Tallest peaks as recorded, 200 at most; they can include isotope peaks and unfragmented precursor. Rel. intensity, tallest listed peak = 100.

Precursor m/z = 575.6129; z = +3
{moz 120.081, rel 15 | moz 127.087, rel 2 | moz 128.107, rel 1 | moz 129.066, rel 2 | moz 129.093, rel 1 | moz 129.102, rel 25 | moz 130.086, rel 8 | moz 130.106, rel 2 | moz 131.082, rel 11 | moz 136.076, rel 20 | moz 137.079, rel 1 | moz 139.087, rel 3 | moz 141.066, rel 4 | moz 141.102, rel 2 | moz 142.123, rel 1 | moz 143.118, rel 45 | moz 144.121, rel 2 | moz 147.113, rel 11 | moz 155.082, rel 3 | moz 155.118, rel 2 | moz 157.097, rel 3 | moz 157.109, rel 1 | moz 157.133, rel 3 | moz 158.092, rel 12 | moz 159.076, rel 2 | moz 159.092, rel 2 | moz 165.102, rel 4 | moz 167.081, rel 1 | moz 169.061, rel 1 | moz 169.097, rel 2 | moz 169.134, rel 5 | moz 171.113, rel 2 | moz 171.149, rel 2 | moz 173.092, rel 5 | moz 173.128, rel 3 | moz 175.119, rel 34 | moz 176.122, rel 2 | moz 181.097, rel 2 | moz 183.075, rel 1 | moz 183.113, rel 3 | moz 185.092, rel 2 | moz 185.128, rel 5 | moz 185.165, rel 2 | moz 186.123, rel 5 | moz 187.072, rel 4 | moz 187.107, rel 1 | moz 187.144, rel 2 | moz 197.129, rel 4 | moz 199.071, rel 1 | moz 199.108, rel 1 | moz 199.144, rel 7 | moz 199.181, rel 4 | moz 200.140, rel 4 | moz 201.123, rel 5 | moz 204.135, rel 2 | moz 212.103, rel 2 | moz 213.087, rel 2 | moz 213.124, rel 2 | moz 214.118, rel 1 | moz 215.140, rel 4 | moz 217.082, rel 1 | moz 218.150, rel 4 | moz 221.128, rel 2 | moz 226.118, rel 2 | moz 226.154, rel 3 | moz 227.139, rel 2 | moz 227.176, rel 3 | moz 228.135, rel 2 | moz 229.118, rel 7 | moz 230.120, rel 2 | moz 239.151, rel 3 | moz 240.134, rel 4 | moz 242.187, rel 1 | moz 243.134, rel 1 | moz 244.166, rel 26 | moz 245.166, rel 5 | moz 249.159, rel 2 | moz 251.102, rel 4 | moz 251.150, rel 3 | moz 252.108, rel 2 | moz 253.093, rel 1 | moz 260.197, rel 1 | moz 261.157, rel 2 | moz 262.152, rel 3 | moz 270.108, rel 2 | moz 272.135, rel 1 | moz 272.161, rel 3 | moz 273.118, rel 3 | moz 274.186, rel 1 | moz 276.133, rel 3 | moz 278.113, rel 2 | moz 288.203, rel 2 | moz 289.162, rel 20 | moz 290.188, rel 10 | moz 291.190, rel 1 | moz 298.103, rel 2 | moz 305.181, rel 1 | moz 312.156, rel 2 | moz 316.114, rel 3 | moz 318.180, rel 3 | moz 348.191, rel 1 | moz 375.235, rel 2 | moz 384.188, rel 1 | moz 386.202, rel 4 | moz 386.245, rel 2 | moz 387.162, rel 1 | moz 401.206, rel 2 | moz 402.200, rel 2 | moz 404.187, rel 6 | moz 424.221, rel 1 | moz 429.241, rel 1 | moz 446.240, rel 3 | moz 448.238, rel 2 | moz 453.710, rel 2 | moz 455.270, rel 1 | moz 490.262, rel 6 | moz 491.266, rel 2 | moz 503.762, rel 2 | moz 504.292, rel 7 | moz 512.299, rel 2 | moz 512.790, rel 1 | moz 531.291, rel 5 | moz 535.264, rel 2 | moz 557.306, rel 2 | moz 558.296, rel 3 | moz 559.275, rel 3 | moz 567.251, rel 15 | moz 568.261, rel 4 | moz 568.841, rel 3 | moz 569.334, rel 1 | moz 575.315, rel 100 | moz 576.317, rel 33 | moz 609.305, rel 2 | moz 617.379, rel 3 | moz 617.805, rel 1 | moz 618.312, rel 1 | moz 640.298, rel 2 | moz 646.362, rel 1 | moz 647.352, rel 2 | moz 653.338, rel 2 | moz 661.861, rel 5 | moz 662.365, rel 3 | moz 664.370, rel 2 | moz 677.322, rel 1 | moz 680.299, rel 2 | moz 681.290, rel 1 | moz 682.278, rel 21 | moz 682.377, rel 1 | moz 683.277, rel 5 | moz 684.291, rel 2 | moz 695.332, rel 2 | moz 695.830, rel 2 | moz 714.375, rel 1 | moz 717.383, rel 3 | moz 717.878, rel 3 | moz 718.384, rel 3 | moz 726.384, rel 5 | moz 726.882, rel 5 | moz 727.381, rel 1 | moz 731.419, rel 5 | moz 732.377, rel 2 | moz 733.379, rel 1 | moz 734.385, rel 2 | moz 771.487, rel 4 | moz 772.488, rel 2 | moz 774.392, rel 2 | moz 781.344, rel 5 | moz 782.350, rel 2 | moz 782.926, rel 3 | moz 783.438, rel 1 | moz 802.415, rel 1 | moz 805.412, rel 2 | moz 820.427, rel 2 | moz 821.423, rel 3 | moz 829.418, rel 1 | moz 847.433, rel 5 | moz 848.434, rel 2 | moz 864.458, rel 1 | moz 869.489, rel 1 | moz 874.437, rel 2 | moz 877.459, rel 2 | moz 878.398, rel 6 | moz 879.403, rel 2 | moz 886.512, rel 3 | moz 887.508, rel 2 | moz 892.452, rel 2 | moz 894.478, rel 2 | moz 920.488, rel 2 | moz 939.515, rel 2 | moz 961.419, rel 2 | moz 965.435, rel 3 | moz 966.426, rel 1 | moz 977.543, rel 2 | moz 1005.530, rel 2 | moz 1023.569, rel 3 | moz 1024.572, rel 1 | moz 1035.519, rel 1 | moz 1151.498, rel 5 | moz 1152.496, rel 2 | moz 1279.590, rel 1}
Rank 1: (+57.02)-IFQKGESPVDYDGGR
Confidence: 0.75
Lower-ranked matches: another sequence or form (0.25)
Neutral mass: 1723.817 Da
Matched peaks: 120.08 Imm-F, 136.08 Imm-Y, 137.08 Imm-Y M+1, 143.12 a1+, 144.12 a1+ M+1, 157.10 internal-SP-CO, 157.11 y1-H2O+, 158.09 y1-NH3+, 159.08 internal-GE-CO, 167.08 internal-SP-H2O, 169.06 internal-GE-H2O, 169.13 internal-PV-CO, 171.11 b1+, 175.12 y1+, 176.12 y1+ M+1, 185.09 internal-SP, 186.12 internal-KG, 187.07 internal-GE, 197.13 internal-PV, 199.07 internal-ES-H2O, 217.08 internal-ES, 272.14 y3-NH3+, 276.13 internal-FQ, 289.16 y3+, 290.19 a2+, 291.19 a2+ M+1, 312.16 internal-PVD, 318.18 b2+, 387.16 y4-NH3+, 402.20 internal-KGES, 404.19 y4+, 424.22 b7++, 446.24 b3+, 557.31 b4-NH3+, 567.25 y5+, 640.30 y12++, 682.28 y6+, 683.28 y6+ M+1, 781.34 y7+, 782.35 y7+ M+1, 829.42 b7-H2O+, 847.43 b7+, 848.43 b7+ M+1, 878.40 y8+, 879.40 y8+ M+1, 965.44 y9+, 1151.50 y11+, 1152.50 y11+ M+1, 1279.59 y12+

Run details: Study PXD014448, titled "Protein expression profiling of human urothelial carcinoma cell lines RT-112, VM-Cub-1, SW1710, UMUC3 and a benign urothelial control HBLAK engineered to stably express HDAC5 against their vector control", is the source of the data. The specimen is from Homo sapiens. Conditions of this sample: strain: HBLAK; material: cultured cells; genotype: empty vector control; health: benign urothelial; medium: CnT-Prime epithelial culture medium. Enzymatic digestion was performed using trypsin. The measurements used Q Exactive as the mass spectrometer and HCD for fragmentation.